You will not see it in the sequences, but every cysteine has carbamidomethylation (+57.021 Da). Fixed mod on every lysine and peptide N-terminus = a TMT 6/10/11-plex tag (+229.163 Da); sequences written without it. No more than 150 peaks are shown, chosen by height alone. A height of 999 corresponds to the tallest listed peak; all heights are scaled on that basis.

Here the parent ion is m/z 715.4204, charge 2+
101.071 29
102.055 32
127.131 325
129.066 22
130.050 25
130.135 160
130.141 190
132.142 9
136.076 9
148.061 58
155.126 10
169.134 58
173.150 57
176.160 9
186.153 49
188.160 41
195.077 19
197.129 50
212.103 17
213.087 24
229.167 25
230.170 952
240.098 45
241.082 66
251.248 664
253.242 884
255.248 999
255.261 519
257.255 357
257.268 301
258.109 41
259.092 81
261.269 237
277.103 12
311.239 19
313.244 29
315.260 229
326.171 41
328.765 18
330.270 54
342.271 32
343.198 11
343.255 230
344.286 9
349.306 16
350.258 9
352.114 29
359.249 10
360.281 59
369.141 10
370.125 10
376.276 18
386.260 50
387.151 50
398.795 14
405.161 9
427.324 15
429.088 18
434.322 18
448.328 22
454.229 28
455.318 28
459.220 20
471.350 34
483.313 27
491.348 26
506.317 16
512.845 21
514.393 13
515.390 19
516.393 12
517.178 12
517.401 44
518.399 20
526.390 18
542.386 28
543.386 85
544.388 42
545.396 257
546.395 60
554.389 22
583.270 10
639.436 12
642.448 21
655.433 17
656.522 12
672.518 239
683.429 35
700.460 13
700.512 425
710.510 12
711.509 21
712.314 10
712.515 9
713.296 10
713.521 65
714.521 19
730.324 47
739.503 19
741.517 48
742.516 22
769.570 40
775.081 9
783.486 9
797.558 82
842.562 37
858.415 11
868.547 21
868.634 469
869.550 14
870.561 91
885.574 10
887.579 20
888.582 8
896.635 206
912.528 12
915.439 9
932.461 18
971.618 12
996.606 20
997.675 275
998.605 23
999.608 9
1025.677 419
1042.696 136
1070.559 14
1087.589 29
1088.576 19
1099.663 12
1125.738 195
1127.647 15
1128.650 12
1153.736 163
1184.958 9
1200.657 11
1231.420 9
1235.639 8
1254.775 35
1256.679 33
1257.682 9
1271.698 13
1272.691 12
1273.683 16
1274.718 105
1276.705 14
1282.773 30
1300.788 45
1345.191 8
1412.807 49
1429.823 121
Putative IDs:
* IKPVEQEE - 99%
Modifications: only the fixed ones
Molecular formula: C58[13C]8H110N12[15N]2O20
Monoisotopic mass: 1428.8230 Da
Precursor error: +2.3 ppm
Explained intensity: 44%
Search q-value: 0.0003
Protein: aromatase (A0A3Q2D765)
Protein positions: 508-515
Protein's organism: Cyprinodon variegatus
Stretches of unproven order: none
Peak identities:
101.071  imm. Q
102.055  imm. E
127.131  reporter
130.050  y1-H2O
130.135  reporter
130.141  reporter
148.061  y1
230.170  intact tag
259.092  y2-H2O
277.103  y2
315.260  a1
326.171  internal PVE
343.255  b1
387.151  y3-H2O
405.161  y3
454.229  internal PVEQ
517.178  y4-NH3
554.389  internal KPV
583.270  internal PVEQE
672.518  a2
683.429  internal KPVE
700.512  b2
712.314  y6-H2O
713.296  y6-NH3
730.324  y6
769.570  a3
797.558  b3
868.634  a4
896.635  b4
997.675  a5
1025.677  b5
1070.559  y7-NH3
1087.589  y7
1125.738  a6
1153.736  b6
1254.775  a7
1282.773  b7
1429.823  precursor

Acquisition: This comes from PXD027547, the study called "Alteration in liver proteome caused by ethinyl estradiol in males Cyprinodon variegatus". Organism of origin: Cyprinodon variegatus. Conditions of this sample: run type: fraction series; material: liver; sex: male; TMT mix: 5 ethinyl estradiol 100 ng/L pools and 5 solvent control (DMSO) pools; time: 7 days exposure. Digestion protease: trypsin. The mass spectrometer used for acquisition was LTQ Orbitrap Elite.